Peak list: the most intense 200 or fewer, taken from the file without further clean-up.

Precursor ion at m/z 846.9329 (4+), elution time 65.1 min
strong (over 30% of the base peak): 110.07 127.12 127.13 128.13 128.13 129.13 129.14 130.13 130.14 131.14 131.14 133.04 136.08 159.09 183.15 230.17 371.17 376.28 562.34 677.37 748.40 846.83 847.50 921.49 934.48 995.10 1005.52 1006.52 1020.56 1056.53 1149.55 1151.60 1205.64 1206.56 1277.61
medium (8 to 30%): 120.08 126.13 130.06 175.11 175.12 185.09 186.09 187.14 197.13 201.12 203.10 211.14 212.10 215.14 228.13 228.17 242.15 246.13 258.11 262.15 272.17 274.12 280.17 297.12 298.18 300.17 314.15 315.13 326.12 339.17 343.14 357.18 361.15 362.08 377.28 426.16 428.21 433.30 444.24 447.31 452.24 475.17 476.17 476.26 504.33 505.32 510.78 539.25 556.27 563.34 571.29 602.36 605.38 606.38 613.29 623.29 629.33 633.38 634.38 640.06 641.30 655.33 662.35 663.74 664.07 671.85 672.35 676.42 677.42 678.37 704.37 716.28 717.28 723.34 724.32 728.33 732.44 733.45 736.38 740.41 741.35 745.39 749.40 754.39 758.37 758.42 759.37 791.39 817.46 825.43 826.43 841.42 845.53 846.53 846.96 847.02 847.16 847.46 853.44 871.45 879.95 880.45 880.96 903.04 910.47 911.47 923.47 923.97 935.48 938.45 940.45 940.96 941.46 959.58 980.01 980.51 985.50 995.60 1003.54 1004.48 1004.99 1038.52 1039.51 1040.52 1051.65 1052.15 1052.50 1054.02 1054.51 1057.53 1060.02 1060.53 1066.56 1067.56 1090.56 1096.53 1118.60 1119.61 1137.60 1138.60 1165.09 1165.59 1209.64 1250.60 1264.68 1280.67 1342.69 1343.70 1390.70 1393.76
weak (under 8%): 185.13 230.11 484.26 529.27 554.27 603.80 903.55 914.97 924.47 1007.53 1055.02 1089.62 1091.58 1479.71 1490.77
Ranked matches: {"TTIQGQEINAPIC(cam)ISPTAFHSIAWADGEK(tmt)": "99%"}
Molecular formula: C147[13C]4H235N38[15N]O47S; Mass error: +0.1 ppm; Bonds covered: 22 of 28; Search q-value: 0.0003; Protein match: 2-Hydroxyacid oxidase 2 (Hao2, Q9NYQ2); Position in protein: 62-90; Species: Mus musculus; Measured neutral mass: 3383.702 Da
Annotation: 110.07 is H immonium | 120.08 is F immonium | 126.13 is reporter | 127.12 is reporter | 127.13 is reporter | 128.13 is reporter | 128.13 is reporter | 129.13 is reporter | 129.14 is reporter | 130.13 is reporter | 130.14 is reporter | 131.14 is reporter | 131.14 is reporter | 133.04 is C(cam) immonium | 159.09 is W immonium | 175.11 is a2 | 185.09 is b2-H2O | 203.10 is b2 | 230.17 is whole tag | 297.12 is internal-GQE-H2O | 298.18 is b3-H2O | 314.15 is internal-QGQ | 315.13 is internal-GQE | 339.17 is internal-EIN-H2O | 343.14 is internal-C(cam)IS-H2O | 357.18 is internal-EIN | 361.15 is internal-C(cam)IS | 371.17 is internal-PIC(cam) | 376.28 is y1 | 377.28 is y1 isotope | 428.21 is internal-GQEI | 444.24 is b4 | 484.26 is internal-PIC(cam)I | 505.32 is y2 | 554.27 is internal-PTAFH | 562.34 is y3 | 563.34 is y3 isotope | 571.29 is internal-PIC(cam)IS | 629.33 is b6 | 641.30 is internal-PTAFHS | 671.85 is y10 2+ | 672.35 is y10 2+ isotope | 677.37 is y4 | 678.37 is y4 isotope | 736.38 is y11-H2O 2+ | 745.39 is y11 2+ | 748.40 is y5 | 749.40 is y5 isotope | 758.37 is b7 | 759.37 is b7 isotope | 853.44 is b8-H2O | 871.45 is b8 | 879.95 is y14 2+ | 880.45 is y14 2+ isotope | 880.96 is y14 2+ 2nd isotope | 923.47 is y15 2+ | 923.97 is y15 2+ isotope | 924.47 is y15 2+ 2nd isotope | 934.48 is y6 | 935.48 is y6 isotope | 980.01 is y16 2+ | 980.51 is y16 2+ isotope | 985.50 is b9 | 1005.52 is y7 | 1006.52 is y7 isotope | 1007.53 is y7 2nd isotope | 1038.52 is b10-H2O | 1039.51 is b10-NH3 | 1040.52 is b10-NH3 isotope | 1056.53 is b10 | 1057.53 is b10 isotope | 1060.02 is y17 2+ | 1060.53 is y17 2+ isotope | 1118.60 is y8 | 1119.61 is y8 isotope | 1165.09 is y19 2+ | 1165.59 is y19 2+ isotope | 1205.64 is y9 | 1342.69 is y10 | 1343.70 is y10 isotope

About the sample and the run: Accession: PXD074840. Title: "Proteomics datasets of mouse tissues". The sample was taken from Mus musculus. Conditions of this sample: strain: C57BL/6N; sex: male and female mixed in TMT set. Protease for the digest: trypsin. Spectra were recorded on Orbitrap Exploris 240 using HCD fragmentation.